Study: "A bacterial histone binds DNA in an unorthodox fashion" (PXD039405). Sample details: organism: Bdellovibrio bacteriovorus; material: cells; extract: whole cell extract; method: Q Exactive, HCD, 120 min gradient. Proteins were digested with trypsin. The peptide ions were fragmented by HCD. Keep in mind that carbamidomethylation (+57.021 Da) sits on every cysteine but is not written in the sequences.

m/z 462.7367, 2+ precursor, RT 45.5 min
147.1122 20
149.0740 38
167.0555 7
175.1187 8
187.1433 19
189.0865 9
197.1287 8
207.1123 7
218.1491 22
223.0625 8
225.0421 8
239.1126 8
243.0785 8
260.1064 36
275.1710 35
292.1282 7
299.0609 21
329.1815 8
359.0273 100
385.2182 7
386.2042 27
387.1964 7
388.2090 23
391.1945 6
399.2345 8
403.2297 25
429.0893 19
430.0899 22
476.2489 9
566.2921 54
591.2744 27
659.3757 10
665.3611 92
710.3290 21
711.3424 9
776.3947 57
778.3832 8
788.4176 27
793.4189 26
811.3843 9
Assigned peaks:
y1	147.1122
y2	218.1491
y3	275.1710
y4	403.2297
y5	566.2921
y6	665.3611
y7	793.4189
b2	260.1064
y4-H2O	385.2182
y4-NH3	386.2042
y7-NH3	776.3947
b2-NH3	243.0785
internal-YQ	292.1282
internal-QVY	391.1945
Top hit: MQVYQGAK
Probability: 90%
Modified residues: none
Molecular formula: C40H65N11O12S
Theoretical neutral mass: 923.4535 Da
Explained intensity: 49%
Cleavages seen: 7 of 7
Protein match: Riboflavin biosynthesis protein (B9G79_11305, A0A1Z3N9L5)
Precursor neutral mass: 923.459 Da